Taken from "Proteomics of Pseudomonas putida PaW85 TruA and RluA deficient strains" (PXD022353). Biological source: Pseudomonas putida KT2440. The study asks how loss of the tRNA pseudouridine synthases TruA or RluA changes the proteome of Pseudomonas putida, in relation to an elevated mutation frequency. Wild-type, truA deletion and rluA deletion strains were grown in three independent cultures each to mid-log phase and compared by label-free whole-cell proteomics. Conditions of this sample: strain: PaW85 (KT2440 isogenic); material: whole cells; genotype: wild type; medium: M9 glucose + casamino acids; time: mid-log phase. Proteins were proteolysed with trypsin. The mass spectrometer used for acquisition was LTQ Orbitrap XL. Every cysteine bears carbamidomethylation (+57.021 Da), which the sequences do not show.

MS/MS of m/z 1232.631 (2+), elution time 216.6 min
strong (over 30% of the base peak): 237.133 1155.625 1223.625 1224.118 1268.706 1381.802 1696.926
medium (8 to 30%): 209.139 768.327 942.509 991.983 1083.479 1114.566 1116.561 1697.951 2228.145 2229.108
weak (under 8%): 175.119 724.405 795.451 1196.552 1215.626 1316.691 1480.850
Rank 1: HVNTNSDSEVLLNVFAHELAVR
Conf.: 0.90
Mods: none
Molecular formula: C107H170N32O35
Share of listed intensity explained: 87%
Cleavages seen: 10 of 21
Species: Pseudomonas putida
Measured neutral mass: 2463.247 Da
Labelled peaks:
175.119	y1
209.139	a2
237.133	b2
724.405	y6
768.327	b7
795.451	y7
942.509	y8
1083.479	b10
1114.566	y20^2
1155.625	y10
1196.552	b11
1223.625	precursor-H2O^2
1224.118	precursor-NH3^2
1268.706	y11
1381.802	y12
1480.850	y13
1696.926	y15
2228.145	y20